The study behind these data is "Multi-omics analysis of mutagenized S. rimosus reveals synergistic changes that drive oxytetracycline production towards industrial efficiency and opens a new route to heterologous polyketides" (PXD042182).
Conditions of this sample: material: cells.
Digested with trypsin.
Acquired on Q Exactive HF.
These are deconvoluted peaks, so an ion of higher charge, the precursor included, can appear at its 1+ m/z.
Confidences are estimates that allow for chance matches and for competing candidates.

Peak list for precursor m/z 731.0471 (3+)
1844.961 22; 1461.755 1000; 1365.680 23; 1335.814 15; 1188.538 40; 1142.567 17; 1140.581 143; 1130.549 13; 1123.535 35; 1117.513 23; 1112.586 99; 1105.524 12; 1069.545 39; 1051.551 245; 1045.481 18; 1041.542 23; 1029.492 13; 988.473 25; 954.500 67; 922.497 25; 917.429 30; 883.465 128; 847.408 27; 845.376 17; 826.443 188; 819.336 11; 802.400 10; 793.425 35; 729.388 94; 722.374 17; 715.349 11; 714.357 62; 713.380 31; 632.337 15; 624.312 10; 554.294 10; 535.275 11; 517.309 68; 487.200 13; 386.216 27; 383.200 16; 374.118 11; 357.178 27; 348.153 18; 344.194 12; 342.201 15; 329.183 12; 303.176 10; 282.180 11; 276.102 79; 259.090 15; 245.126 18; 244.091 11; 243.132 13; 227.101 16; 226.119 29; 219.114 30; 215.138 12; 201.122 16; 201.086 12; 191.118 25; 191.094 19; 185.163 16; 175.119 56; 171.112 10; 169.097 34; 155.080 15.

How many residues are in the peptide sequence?
Length: 23 residues.

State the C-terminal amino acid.
The residue is arginine (R).

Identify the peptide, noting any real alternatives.
FAEPARPAASAAPAGPPDGLTAR - very strong

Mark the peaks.
175.119: y1, 191.118: a2, 219.114: b2, 226.119: int(PAG), 348.153: b3, 517.309: y5, 535.275: b11++, 632.337: y6, 729.388: y7, 826.443: y8, 883.465: y9, 922.497: y20++, 954.500: y10, 1051.551: y11, 1069.545: b11, 1112.586: a12, 1140.581: b12, 1365.680: b15

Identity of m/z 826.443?
At m/z 826.443: y8, corresponding to the last 8 residues (PPDGLTAR), charge 1+.

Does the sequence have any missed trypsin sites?
No missed sites.

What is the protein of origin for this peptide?
Transcriptional regulatory protein LiaR (liaR5, A0ABY3YWZ0), residues 138 to 160.